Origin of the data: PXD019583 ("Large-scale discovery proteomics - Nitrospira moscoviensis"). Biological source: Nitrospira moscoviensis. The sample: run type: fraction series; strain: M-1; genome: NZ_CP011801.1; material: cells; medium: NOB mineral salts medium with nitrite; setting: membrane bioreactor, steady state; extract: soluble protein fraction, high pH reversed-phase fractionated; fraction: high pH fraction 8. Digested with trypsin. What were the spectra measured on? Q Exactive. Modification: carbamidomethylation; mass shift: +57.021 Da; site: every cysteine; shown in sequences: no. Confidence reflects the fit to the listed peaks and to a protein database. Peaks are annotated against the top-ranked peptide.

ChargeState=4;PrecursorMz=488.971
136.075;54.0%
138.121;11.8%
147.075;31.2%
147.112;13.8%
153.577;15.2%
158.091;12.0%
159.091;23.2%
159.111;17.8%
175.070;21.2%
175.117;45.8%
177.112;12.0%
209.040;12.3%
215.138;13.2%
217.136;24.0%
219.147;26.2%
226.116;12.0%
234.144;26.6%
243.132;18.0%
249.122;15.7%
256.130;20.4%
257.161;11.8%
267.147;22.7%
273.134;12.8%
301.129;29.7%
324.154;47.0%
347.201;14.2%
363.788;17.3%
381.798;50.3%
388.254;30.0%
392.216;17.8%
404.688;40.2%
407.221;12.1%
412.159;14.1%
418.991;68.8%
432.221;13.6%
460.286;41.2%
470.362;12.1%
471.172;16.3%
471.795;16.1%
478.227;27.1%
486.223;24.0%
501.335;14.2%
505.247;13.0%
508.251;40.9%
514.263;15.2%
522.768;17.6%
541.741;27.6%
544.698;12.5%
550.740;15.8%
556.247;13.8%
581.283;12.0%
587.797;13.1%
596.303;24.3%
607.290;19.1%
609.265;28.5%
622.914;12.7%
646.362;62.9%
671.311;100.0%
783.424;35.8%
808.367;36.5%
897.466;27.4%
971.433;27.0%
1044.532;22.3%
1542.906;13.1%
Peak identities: y1 +R at 175.117, y3²⁺ +FE at 226.116, y4 +G at 508.251, y5 +Y at 671.311, y6 +H at 808.367, y6²⁺ at 404.688, y7 +Y at 971.433, y7²⁺ at 486.223, y8²⁺ +E at 550.740, y9²⁺ +I at 607.290, b4 at 478.227, b5 +M at 609.265, y1-NH3 at 158.091, y8-H2O²⁺ at 541.741, Imm-Y at 136.075
Best match: KFSDMMIEYHYGFER 0.99
PTMs: none; Molecular formula: C89H125N21O25S2; Calculated mass: 1951.8597 Da; Share of listed intensity explained: 32%; From protein: Putative SAM-dependent methyltransferase (NITMOv2_3497, A0A0K2GGA7); Location: 256-270; Observed mass: 1951.855 Da
Probable second peptide in the scan: SSVFFNHWLTAR [z=3] - b2 at 175.070, y3 at 347.201, y4 at 460.286, y5 at 646.362, y6 at 783.424, y7 at 897.466, y8 at 1044.532